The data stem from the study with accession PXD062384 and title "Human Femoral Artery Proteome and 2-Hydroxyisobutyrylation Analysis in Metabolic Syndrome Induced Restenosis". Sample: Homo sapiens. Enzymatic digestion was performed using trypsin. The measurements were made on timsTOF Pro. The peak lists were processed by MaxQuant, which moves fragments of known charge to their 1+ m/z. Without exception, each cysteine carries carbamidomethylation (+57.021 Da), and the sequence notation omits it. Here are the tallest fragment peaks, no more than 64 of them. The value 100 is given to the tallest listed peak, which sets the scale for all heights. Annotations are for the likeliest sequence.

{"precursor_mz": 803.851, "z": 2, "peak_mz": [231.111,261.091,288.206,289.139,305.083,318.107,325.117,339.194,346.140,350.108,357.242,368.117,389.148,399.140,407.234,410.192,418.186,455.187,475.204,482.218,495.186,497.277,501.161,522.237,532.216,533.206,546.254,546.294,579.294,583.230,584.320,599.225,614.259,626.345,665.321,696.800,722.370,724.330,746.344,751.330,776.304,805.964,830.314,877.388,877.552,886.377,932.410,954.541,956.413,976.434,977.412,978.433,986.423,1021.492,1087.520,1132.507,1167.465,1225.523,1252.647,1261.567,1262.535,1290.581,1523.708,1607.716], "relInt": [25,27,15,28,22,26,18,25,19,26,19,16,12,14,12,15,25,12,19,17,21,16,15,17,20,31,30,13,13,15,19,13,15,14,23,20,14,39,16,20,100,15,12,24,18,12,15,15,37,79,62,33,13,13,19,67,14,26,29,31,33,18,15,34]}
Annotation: 776.30 y6, 976.43 y8, 1132.51 y10, 1261.57 y11, 546.25 y4, 696.80 y12^2, 532.22 b5, 346.14 b3, 746.34 y13^2
Call: DVMEGVTVDDHMMK
Conf.: confident, 99%
Chemical formula: C65H107N17O24S3 | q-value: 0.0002 | Source protein: DBIRD complex subunit ZNF326 (ZNF326, Q5BKZ1) | Organism: Homo sapiens